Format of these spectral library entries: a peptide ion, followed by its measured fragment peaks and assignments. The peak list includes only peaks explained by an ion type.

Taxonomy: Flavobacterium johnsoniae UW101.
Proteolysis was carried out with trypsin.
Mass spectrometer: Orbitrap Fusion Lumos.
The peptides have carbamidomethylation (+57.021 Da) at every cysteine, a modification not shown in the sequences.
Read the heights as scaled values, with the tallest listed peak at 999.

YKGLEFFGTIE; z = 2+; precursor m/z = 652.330
120.080 538 F immonium
130.049 319 y1-H2O
136.075 408 Y immonium
143.117 83 int. GL-CO
148.060 999 y1
171.112 114 int. GL
187.143 258 int. TI-CO
215.138 116 int. TI
243.133 83 y2-H2O
261.144 588 y2
267.148 61 int. FF-CO
277.117 67 int. EF
288.134 131 int. FGT-H2O
292.165 198 b2
295.143 85 int. FF
300.155 112 int. GLE
306.144 79 int. FGT
419.227 81 int. FGTI
447.224 123 int. GLEF
462.271 61 b4
513.258 51 b9-H2O++
591.314 148 b5
720.372 55 b6-H2O
738.380 339 b6
885.446 173 b7
942.470 265 b8
1015.520 80 a9
1025.507 696 b9-H2O
1043.518 631 b9
1138.597 51 b10-H2O
1156.595 62 b10
Probability: 0.99